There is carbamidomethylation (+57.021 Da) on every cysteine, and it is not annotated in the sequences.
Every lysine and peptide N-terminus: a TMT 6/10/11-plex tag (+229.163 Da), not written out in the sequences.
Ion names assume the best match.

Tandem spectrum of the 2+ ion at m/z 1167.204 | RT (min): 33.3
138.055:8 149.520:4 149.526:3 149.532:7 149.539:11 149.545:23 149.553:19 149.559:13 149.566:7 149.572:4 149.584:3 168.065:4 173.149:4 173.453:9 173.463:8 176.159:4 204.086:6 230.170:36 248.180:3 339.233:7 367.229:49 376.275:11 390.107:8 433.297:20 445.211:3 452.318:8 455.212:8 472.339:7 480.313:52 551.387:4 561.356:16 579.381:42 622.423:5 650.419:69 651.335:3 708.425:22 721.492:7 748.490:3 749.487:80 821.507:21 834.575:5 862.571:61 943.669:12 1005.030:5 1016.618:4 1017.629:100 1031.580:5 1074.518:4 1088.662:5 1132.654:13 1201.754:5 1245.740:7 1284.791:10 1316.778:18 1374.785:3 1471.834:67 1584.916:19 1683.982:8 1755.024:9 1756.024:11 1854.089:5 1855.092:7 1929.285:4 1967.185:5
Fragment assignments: y1 376.275, y2 433.297, y3 561.356, y4 708.425, y5 821.507, y7 1017.629, y8 1132.654, y9 1245.740, y10 1374.785, y11 1471.834, y12 1584.916, y13 1683.982, y14 1755.024, y15 1854.089, y16 1967.185, b1 367.229, b2 480.313, b3 579.381, b4 650.419, b5 749.487, b6 862.571, b8 1088.662, b9 1201.754, b10 1316.778, a1 339.233, a2 452.318, a3 551.387, a4 622.423, a5 721.492, a6 834.575, internal PEID 455.212, internal PEIDPV 651.335, whole tag 230.170, y14+i 1756.024, y15+i 1855.092
Ranked matches:
#1 HIVAVLPEIDPVLFQGK, probability 0.99
Mods: only the fixed ones
Elemental formula: C105[13C]8H183N23[15N]2O27
Theoretical neutral mass: 2332.3924 Da
Intensity explained: 80%
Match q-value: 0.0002
Source protein: N-acetyl-D-glucosamine kinase (NAGK, Q9UJ70)
Protein's organism: Homo sapiens
Observed mass: 2332.393 Da
Order not shown by the fragments: P11-V12

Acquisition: Organism of origin: Homo sapiens. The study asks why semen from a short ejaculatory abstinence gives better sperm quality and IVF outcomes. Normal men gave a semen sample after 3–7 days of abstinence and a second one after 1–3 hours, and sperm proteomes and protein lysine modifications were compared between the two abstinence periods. Conditions of this sample: material: sperm from semen; clinical group: normal. Digestion enzyme: trypsin. The spectra come from Orbitrap Fusion, and fragmentation was by HCD.